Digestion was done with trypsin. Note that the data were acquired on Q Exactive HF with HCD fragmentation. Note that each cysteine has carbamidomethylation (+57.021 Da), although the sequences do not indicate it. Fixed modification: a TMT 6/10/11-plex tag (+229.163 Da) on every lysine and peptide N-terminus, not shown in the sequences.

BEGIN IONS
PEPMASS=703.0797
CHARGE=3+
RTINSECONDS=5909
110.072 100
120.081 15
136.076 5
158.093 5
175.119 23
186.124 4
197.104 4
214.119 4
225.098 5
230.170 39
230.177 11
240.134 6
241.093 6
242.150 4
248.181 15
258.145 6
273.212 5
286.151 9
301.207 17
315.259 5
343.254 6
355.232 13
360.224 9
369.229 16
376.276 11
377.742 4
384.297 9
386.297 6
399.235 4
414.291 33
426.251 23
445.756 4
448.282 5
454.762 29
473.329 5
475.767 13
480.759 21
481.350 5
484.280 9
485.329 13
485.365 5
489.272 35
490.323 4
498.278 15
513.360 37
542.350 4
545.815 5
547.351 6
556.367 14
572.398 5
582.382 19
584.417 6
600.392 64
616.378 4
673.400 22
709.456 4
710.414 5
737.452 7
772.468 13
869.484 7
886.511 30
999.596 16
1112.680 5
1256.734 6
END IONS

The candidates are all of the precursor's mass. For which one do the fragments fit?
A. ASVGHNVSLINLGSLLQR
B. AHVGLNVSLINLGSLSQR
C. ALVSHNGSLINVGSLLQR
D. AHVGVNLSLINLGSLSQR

It's C: ALVSHNGSLINVGSLLQR.

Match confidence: secure
Assignments:
110.072,imm. H
158.093,y1-NH3
175.119,y1
186.124,int(NV-CO)
197.104,int(SH-CO)
214.119,int(NV)
225.098,int(SH)
230.170,intact tag
240.134,int(GSL-H2O)
242.150,int(LQ)
258.145,int(GSL)
273.212,a1
286.151,y2-NH3
301.207,b1
355.232,int(LLQ)
360.224,b5-H2O++
369.229,b5++
386.297,a2
399.235,y3-NH3
414.291,b2
426.251,b6++
445.756,b7-H2O++
454.762,b7++
485.365,a3
489.272,b8-H2O++
498.278,b8++
513.360,b3
545.815,b9-H2O++
572.398,a4
582.382,b4-H2O
600.392,b4
616.378,y5
673.400,y6
709.456,a5
737.452,b5
772.468,y7
869.484,y8-NH3
886.511,y8
999.596,y9
1112.680,y10
1256.734,y12